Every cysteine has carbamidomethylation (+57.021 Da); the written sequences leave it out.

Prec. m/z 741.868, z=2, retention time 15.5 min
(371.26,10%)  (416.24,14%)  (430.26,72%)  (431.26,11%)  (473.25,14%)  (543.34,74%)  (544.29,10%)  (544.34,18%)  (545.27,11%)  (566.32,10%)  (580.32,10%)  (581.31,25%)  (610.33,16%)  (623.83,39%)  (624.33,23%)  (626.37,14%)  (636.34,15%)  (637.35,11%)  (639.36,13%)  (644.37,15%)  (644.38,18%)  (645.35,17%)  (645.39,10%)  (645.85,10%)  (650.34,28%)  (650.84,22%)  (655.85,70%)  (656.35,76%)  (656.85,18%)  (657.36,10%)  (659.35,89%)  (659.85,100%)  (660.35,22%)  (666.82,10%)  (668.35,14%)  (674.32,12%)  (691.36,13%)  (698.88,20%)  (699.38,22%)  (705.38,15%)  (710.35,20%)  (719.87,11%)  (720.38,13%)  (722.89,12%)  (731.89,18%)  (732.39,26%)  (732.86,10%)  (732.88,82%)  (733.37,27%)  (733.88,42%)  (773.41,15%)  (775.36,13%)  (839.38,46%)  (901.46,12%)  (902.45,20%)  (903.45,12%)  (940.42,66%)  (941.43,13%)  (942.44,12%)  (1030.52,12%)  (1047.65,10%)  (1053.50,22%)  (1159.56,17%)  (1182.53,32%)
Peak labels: 659.35 (b12^2), 732.88 (prec-H2O^2), 543.34 (b5), 430.26 (b4), 655.85 (y11^2), 940.42 (y8), 839.38 (y7), 623.83 (b11^2), 1182.53 (y10), 581.31 (y5), 1053.50 (y9), 710.35 (y6), 902.45 (b8), 644.38 (b6), 1159.56 (b10), 773.41 (b7), 626.37 (b6-H2O), 941.43 (y8 isotope), 691.36 (y12^2), 903.45 (b8 isotope), 1030.52 (b9), 431.26 (b4 isotope), 544.29 (b5 isotope)
Best candidate: TAKELTEEKESAF (confidence 0.99)
Modified residues: none
Formula: C64H103N15O25
Calculated mass: 1481.7250 Da
Share of listed intensity explained: 50%
Bonds covered: 12 of 12
Organism: Homo sapiens
Measured neutral mass: 1481.721 Da

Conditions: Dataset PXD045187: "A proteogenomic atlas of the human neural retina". The biological material was derived from Homo sapiens. Recorded for this sample: material: neural retina; clinical group: healthy (no visual impairment). The sample was digested using chymotrypsin. The data come from timsTOF Pro 2. Fragments were measured at unit resolution, so match them within 0.5 m/z.